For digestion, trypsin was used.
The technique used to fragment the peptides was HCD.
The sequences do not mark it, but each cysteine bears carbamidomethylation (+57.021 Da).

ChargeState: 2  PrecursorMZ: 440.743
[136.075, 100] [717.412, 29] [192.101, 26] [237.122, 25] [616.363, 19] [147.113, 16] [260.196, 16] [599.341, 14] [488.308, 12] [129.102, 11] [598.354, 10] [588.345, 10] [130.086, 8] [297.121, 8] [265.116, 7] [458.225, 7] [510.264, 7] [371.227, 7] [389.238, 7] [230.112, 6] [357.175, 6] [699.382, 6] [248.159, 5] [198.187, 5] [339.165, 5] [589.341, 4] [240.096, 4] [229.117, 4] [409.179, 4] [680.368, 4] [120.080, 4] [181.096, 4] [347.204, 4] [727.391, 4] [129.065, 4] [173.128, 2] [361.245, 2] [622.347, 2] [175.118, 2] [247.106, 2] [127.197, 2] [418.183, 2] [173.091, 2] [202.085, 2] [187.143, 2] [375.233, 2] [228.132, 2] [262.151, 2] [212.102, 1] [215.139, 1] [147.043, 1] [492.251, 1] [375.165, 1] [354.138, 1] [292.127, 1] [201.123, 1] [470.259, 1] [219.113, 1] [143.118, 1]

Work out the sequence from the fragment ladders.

Taking the precursor at m/z 440.743 with its charge of 2+, we get a neutral mass of 879.471 Da.

y ladder, starting at 19.018 for water plus a proton, read from the C-terminus:
y1 147.113: +128.095 = K
y2 260.196: +113.083 = L/I
y3 389.238: +129.042 = E
y4 488.308: +99.070 = V
y5 616.363: +128.055 = Q
y6 717.412: +101.049 = T
Step from the final y ion to the whole peptide (MH+): 163.07 = Y

The matched peptide is YTQVEIK, calculated mass 879.470 Da. The masses do not tell L from I, so that choice is not read from the ladders.

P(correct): 99%
Peak identities:
129.10 → y1-H2O
130.09 → y1-NH3
136.08 → imm(Y)
147.11 → y1
201.12 → int VE-CO
212.10 → int TQ-H2O
228.13 → int QV
229.12 → int VE
230.11 → int TQ
237.12 → a2
247.11 → b2-H2O
260.20 → y2
265.12 → b2
339.17 → int QVE-H2O
357.18 → int QVE
371.23 → y3-H2O
375.17 → b3-H2O
389.24 → y3
458.23 → int TQVE
470.26 → int QVEI
488.31 → y4
598.35 → y5-H2O
599.34 → y5-NH3
616.36 → y5
717.41 → y6